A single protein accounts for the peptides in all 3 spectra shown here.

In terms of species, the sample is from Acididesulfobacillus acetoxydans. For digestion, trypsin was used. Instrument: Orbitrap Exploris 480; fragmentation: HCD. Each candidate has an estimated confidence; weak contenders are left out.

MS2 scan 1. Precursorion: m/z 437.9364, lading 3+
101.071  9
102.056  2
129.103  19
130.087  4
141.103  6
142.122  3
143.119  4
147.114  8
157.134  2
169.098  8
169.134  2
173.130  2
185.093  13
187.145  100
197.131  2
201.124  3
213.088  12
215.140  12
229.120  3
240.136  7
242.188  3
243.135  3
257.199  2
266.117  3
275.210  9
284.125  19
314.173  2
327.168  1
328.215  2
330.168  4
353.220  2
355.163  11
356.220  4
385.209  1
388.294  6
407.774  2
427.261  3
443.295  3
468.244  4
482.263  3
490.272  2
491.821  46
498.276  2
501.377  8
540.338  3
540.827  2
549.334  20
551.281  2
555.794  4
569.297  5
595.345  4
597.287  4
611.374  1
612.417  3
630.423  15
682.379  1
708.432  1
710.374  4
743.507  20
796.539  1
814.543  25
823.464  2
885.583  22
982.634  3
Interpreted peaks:
| m/z | ion |
|---|---|
| 187.145 | a2 |
| 491.821 | y9++ |
| 814.543 | y7 |
| 885.583 | y8 |
| 743.507 | y6 |
| 549.334 | y10++ |
| 284.125 | internal DPA |
| 129.103 | y1-H2O |
| 630.423 | y5 |
| 185.093 | internal DP-CO |
| 215.140 | b2 |
| 213.088 | internal DP |
| 355.163 | internal DPAA |
| 275.210 | y2 |
| 147.114 | y1 |
| 501.377 | y4 |
| 169.098 | internal PA |
| 240.136 | internal PAA |
| 388.294 | y3 |
| 141.103 | internal PA-CO |
| 569.297 | b6 |
| 130.087 | y1-NH3 |
| 330.168 | b3 |
| 595.345 | internal PAALEL |
| 356.220 | internal LEL |
| 982.634 | y9 |
| 612.417 | y5-H2O |
| 243.135 | internal LE |
| 482.263 | internal PAALE |
| 443.295 | y8++ |
| 229.120 | internal ID |
| 201.124 | internal ID-CO |
| 242.188 | internal LK |
| 102.056 | immonium E |
| 328.215 | y9+++ |
| 314.173 | internal ALE |
| 407.774 | y7++ |
| 540.827 | y10-NH3++ |
| 551.281 | b6-H2O |
| 197.131 | b2-H2O |
| 353.220 | internal PAAL |
| 257.199 | y2-H2O |
| 796.539 | y7-H2O |
| 682.379 | b7 |
| 385.209 | internal AALE |
Call: TIDPAALELLKK (confidence 99%)

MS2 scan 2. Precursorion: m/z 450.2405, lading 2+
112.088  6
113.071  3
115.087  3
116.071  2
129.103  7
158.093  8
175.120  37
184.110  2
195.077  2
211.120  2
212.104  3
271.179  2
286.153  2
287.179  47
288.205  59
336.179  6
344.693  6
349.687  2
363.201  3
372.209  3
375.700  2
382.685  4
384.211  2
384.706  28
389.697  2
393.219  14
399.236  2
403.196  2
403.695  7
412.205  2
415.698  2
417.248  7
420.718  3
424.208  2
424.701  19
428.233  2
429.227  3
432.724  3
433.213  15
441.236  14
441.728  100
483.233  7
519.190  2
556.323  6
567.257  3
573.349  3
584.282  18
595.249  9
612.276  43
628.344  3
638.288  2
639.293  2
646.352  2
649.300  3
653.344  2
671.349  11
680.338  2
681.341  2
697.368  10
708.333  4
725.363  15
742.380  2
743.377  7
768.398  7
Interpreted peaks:
| m/z | ion |
|---|---|
| 441.728 | p-NH3++ |
| 288.205 | y2 |
| 287.179 | y4++ |
| 612.276 | b5 |
| 175.120 | y1 |
| 384.706 | y6-NH3++ |
| 584.282 | a5 |
| 725.363 | b6 |
| 393.219 | y6++ |
| 441.236 | p-H2O++ |
| 671.349 | y5-NH3 |
| 697.368 | a6 |
| 595.249 | b5-NH3 |
| 158.093 | y1-NH3 |
| 483.233 | b4 |
| 768.398 | y6-NH3 |
| 417.248 | y3 |
| 344.693 | y5++ |
| 336.179 | y5-NH3++ |
| 556.323 | y4-NH3 |
| 112.088 | immonium R-NH3 |
| 708.333 | b6-NH3 |
| 573.349 | y4 |
| 212.104 | b2 |
| 286.153 | internal RE |
| 399.236 | y3-H2O |
| 271.179 | y2-NH3 |
| 195.077 | b2-NH3 |
| 184.110 | a2 |
| 384.211 | y6-H2O++ |
Call: NPDREIR (confidence 99%)

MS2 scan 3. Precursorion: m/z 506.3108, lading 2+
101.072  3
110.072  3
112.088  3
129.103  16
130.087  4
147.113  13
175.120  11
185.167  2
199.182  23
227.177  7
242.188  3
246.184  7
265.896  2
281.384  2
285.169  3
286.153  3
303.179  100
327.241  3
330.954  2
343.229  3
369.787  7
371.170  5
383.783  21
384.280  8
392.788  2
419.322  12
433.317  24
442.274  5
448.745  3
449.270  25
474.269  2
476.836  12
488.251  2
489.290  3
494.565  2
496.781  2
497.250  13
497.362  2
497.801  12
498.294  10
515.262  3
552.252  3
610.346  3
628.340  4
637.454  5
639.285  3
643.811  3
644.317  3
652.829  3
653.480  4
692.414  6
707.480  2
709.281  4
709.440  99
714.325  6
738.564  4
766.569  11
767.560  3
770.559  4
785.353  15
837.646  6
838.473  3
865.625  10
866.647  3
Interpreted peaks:
| m/z | ion |
|---|---|
| 303.179 | y2 |
| 709.440 | b6 |
| 497.250 | y4-H2O |
| 497.801 | p-NH3++ |
| 175.120 | y1 |
| 384.280 | b3 |
| 692.414 | b6-NH3 |
| 628.340 | y5 |
| 286.153 | y2-NH3 |
| 285.169 | y2-H2O |
| 112.088 | immonium R-NH3 |
| 515.262 | y4 |
| 101.072 | immonium Q |
| 497.362 | b4 |
Call: KVRIPDQR (confidence 99%)

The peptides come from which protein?
Carbon monoxide dehydrogenase (DEACI_1092, A0A8S0W798).

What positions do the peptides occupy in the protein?
TIDPAALELLKK (6-17), NPDREIR (183-189), KVRIPDQR (392-399).

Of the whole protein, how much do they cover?
The covered part amounts to 27 of 635 residues (4%).